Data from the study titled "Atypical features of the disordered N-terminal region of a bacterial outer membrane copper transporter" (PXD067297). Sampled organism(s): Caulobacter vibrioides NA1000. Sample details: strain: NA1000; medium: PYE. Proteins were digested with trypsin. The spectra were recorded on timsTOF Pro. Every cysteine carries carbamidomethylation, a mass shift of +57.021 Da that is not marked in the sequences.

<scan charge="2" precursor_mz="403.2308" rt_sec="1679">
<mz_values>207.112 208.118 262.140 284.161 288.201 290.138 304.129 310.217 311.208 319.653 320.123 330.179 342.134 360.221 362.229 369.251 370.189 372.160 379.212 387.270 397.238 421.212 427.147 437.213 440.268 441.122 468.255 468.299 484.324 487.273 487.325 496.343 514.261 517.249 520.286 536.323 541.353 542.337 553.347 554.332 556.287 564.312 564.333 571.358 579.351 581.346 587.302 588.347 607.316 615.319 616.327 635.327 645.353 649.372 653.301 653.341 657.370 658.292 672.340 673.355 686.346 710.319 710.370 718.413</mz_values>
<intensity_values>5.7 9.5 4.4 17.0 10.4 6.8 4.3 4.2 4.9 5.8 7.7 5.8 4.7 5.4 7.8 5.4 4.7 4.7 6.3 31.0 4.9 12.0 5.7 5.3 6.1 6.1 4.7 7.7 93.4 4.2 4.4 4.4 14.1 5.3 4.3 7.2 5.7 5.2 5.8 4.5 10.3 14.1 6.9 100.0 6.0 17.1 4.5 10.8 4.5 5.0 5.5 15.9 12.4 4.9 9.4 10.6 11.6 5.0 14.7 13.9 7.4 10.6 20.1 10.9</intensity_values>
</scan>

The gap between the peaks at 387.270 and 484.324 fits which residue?
Observed 97.054, residue mass 97.053, matched to proline (P).

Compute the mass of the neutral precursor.
That works out to 804.447 Da: (m/z − 1.00728) × 2.

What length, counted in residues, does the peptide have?
Its length is 7 residues.

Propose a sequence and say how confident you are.
SFSPVLR
Est. probability: 99%

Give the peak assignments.
207.112 (a2) | 284.161 (internal SPV) | 288.201 (y2) | 304.129 (b3-18) | 387.270 (y3) | 484.324 (y4) | 553.347 (y5-18) | 554.332 (y5-17) | 571.358 (y5) | 718.413 (y6)

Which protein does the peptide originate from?
Pyridine nucleotide-disulfide oxidoreductase (CCNA_01598, A0A0H3C8H6), residues 364 to 370.

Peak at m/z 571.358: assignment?
The ion observed at m/z 571.358 is y5. It represents the last 5 residues (SPVLR), charge 1+.